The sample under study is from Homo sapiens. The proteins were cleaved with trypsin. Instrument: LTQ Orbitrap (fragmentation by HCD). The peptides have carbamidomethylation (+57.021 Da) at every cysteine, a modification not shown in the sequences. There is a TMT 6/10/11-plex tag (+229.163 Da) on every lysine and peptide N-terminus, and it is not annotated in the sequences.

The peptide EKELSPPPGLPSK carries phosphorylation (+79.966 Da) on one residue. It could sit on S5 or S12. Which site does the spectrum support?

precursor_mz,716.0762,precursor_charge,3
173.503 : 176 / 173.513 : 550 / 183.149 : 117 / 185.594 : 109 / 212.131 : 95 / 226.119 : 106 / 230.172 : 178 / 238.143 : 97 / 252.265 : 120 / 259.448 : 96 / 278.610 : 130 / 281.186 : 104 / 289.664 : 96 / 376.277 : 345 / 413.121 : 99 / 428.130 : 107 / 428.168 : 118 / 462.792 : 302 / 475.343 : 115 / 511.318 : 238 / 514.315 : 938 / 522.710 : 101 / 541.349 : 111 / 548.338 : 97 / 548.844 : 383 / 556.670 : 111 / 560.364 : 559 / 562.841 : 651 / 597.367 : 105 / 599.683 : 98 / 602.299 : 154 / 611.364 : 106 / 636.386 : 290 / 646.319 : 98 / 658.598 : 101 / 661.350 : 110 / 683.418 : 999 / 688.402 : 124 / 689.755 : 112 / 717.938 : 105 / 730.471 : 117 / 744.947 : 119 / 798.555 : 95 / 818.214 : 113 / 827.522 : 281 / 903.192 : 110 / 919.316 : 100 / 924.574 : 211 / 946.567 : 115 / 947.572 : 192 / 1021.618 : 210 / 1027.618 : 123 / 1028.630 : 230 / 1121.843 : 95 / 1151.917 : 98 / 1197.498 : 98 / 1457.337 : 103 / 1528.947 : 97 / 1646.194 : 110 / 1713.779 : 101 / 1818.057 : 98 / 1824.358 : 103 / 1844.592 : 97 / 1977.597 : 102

Compatible with y7++ at 462.792, y3 at 560.364 and y6 at 827.522: S5. Not compatible: S12. S5 carries the modification: EKELS(ph)PPPGLPSK.

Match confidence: 0.99
Assigned peaks:
| m/z | ion |
|---|---|
| 376.28 | y1 |
| 560.36 | y3 |
| 730.47 | y5 |
| 827.52 | y6 |
| 924.57 | y7 |
| 462.79 | y7++ |
| 511.32 | y8++ |
| 1027.62 | b5-H3PO4 |
| 514.32 | b5-H3PO4++ |
| 562.84 | b6-H3PO4++ |
| 611.36 | b7-H3PO4++ |
| 688.40 | b9-H3PO4++ |
| 744.95 | b10-H3PO4++ |
| 683.42 | p-H3PO4+++ |
| 230.17 | tag ion |